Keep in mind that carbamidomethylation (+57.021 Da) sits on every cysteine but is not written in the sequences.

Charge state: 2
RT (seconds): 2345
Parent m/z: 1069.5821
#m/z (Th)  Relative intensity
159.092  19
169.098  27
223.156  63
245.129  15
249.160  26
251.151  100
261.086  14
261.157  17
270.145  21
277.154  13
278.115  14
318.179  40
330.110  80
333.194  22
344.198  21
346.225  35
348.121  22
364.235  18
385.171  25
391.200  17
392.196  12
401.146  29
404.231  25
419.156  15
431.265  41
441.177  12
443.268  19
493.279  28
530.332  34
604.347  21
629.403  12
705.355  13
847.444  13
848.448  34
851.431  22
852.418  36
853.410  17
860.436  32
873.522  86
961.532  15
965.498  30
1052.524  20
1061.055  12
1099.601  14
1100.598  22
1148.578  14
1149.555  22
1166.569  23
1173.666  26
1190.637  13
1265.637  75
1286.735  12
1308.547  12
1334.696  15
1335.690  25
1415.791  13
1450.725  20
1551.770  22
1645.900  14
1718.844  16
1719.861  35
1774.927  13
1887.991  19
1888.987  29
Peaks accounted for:
m/z 261.157: y2
m/z 318.179: y3
m/z 431.265: y4
m/z 530.332: y5
m/z 629.403: y6
m/z 873.522: y8
m/z 1173.666: y11
m/z 1286.735: y12
m/z 1415.791: y13
m/z 1645.900: y15
m/z 1774.927: y16
m/z 1887.991: y17
m/z 251.151: b2
m/z 364.235: b3
m/z 493.279: b4
m/z 852.418: b7
m/z 965.498: b8
m/z 1052.524: b9
m/z 1166.569: b10
m/z 1265.637: b11
m/z 346.225: b3-H2O
m/z 705.355: b6-H2O
m/z 1148.578: b10-H2O
m/z 1149.555: b10-NH3
m/z 223.156: a2
m/z 1061.055: parent-NH3^2+
m/z 245.129: int PF
m/z 344.198: int VPF
m/z 443.268: int VPFV
m/z 1888.987: y17 isotope
Best hit: HLLETEELSNVPFVVLGNK
Confidence: almost certain, 99%
Next best: none
PTMs: none
Elemental formula: C97H156N24O30
Calculated mass: 2137.1419 Da
Share of listed intensity explained: 55%
Bonds covered: 14 of 18
Order taken from the database: H1-L2, T5-E6, P12-F13, N18-K19

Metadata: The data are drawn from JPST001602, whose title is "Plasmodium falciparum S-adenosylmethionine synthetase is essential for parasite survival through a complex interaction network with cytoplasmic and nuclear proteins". Conditions of this sample: organism: Plasmodium falciparum; strain: NF54; extract: streptavidin pull-down of biotinylated proteins; method: nanoLC-MS/MS Orbitrap Exploris 480 DDA positive mode. Proteolysis: trypsin. Fragmented using HCD.